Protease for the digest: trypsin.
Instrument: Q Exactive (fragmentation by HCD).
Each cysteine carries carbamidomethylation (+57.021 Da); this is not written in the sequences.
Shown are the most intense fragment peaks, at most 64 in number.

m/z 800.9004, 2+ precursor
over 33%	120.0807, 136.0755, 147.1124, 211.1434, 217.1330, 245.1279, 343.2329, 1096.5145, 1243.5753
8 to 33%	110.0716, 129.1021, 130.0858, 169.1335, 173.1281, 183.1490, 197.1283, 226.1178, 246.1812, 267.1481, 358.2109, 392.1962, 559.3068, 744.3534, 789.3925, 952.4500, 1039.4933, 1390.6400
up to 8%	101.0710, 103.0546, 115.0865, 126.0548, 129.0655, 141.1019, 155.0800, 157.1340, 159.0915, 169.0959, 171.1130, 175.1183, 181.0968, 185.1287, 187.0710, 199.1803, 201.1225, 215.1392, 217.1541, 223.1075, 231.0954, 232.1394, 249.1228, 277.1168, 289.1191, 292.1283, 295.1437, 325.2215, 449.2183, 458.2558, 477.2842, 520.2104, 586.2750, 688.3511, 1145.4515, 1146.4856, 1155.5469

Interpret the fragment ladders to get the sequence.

Given a precursor m/z of 800.9004 and a charge of 2+, the neutral mass equals 1599.786 Da.

y series, reading in from the C-terminus, initial value water plus a proton (19.018):
y1 147.1124: +128.0946 = K
y2 246.1812: +99.0688 = V
y3 343.2329: +97.0517 = P
y4 458.2558: +115.0229 = D
y5 559.3068: +101.0510 = T
y6 688.3511: +129.0443 = E
y7 789.3925: +101.0414 = T
y8 952.4500: +163.0575 = Y
y9 1039.4933: +87.0433 = S
y10 1096.5145: +57.0212 = G
y11 1243.5753: +147.0608 = F
y12 1390.6400: +147.0647 = F
Whole peptide (MH+) minus the last y ion: 210.15 = possibly L/I + P (order not shown)

b series, read from the N-terminus, beginning at a proton (1.007):
b2 211.1434: +210.1361 = possibly L/I + P (order not shown)
b3 358.2109: +147.0675 = F

So far the sequence reads (210.1361 Da)FFGSYTETDPVK, with masses in place of the unread parts.

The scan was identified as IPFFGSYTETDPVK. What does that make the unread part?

The gap of 210.1361 is IP, calculated 210.137.
The peptide's calculated mass is 1599.782 Da.

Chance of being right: 99%
Fragment matches: 120.0807 = immonium F; 129.1021 = y1-H2O; 130.0858 = y1-NH3; 136.0755 = immonium Y; 147.1124 = y1; 169.1335 = int. PV-CO; 183.1490 = a2; 197.1283 = int. PV; 211.1434 = b2; 217.1330 = int. PF-CO; 231.0954 = int. TE; 245.1279 = int. PF; 246.1812 = y2; 267.1481 = int. FF-CO; 292.1283 = int. FGS; 295.1437 = int. FF; 325.2215 = y3-H2O; 343.2329 = y3; 358.2109 = b3; 392.1962 = int. PFF; 449.2183 = int. PFFG; 458.2558 = y4; 559.3068 = y5; 688.3511 = y6; 744.3534 = y13++; 789.3925 = y7; 952.4500 = y8; 1039.4933 = y9; 1096.5145 = y10; 1243.5753 = y11; 1390.6400 = y12